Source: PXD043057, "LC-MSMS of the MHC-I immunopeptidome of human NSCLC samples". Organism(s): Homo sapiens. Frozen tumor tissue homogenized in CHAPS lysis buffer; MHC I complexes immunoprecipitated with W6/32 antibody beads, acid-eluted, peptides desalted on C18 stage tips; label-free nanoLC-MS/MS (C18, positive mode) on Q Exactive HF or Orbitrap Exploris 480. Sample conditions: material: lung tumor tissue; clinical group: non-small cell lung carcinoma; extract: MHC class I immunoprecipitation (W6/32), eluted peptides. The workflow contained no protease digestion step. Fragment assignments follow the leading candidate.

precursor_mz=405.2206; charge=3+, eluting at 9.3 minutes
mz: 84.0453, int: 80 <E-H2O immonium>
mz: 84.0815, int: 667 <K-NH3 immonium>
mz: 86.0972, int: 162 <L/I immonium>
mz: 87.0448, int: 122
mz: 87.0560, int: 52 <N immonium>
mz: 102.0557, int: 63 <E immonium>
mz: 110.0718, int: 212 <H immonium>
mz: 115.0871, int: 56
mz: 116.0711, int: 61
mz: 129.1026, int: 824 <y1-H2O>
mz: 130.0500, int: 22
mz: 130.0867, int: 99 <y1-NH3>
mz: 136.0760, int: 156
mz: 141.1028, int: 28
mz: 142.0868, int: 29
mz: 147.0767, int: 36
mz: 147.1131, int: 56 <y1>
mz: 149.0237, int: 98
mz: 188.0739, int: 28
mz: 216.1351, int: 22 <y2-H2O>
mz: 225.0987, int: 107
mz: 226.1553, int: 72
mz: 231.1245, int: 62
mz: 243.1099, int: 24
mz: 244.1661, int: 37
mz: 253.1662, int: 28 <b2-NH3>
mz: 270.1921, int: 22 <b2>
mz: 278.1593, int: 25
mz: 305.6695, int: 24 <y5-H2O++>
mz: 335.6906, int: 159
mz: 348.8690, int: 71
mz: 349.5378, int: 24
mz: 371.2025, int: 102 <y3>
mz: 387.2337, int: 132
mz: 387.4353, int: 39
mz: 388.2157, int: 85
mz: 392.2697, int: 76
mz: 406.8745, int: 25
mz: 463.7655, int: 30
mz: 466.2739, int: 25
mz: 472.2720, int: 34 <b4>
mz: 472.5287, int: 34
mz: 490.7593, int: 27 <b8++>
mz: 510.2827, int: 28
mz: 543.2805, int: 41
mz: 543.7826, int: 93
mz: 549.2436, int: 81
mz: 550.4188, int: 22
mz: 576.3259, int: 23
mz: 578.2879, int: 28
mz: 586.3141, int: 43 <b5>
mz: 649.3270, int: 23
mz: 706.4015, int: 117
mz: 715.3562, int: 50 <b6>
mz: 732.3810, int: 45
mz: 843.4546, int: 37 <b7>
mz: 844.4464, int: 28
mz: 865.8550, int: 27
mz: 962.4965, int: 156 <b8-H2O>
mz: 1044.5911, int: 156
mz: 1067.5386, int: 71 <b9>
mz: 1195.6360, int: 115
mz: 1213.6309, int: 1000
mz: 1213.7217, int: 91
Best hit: IRMANEKHSK (0.99)
Modifications: none | Molecular formula: C50H88N18O15S | Calculated monoisotopic mass: 1212.6397 Da | Mass error: +0.2 ppm | Bonds covered: 7 of 9 | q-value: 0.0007